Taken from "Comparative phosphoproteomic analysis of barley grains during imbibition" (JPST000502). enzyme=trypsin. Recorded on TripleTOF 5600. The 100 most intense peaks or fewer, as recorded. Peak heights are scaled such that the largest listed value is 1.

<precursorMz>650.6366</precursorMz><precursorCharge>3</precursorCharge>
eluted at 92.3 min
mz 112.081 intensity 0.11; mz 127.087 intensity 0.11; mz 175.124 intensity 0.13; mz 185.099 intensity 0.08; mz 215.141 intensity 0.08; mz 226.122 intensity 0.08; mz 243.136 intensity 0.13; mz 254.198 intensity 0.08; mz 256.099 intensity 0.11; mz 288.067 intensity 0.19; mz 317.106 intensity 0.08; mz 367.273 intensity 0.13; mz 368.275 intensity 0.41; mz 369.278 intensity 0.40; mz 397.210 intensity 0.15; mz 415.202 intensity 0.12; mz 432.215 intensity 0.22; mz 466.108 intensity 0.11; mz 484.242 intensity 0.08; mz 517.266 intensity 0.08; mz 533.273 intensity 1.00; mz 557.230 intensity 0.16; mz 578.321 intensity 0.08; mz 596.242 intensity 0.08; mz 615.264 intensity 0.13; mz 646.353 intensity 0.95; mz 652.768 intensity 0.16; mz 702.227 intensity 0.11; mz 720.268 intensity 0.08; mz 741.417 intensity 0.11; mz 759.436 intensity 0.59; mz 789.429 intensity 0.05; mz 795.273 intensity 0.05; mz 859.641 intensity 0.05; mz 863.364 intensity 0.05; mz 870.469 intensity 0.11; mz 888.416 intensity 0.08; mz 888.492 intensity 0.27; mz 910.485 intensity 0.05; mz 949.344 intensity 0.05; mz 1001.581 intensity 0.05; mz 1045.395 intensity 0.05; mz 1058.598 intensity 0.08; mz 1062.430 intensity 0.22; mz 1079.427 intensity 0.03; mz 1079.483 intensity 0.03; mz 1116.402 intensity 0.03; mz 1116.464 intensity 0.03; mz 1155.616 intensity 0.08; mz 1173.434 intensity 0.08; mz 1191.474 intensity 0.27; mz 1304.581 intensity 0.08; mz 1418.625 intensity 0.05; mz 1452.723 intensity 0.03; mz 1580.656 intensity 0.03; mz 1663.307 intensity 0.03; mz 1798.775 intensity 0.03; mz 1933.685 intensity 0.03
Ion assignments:
  432.215 y3
  533.273 y4
  646.353 y5
  759.436 y6
  888.492 y7
  1001.581 y8
  1058.598 y9
  1155.616 y10
  578.321 y10^2
  795.273 b5
  949.344 b7
  1062.430 b8
  1191.474 b9
  1304.581 b10
  415.202 y3-NH3
  741.417 y6-H2O
  870.469 y7-H2O
  1173.434 b9-H2O
  215.141 LT internal
  243.136 LE internal
  397.210 PGLE internal
Best hit: DAC(gsh)LSPGLELLTQER
Probability correct: 0.85
Modifications: glutathionylation on C3 | Formula: C79H132N22O31S2 | Share of listed intensity explained: 58% | Backbone bonds with an ion: 8 of 14 | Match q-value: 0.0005 | Observed mass: 1948.888 Da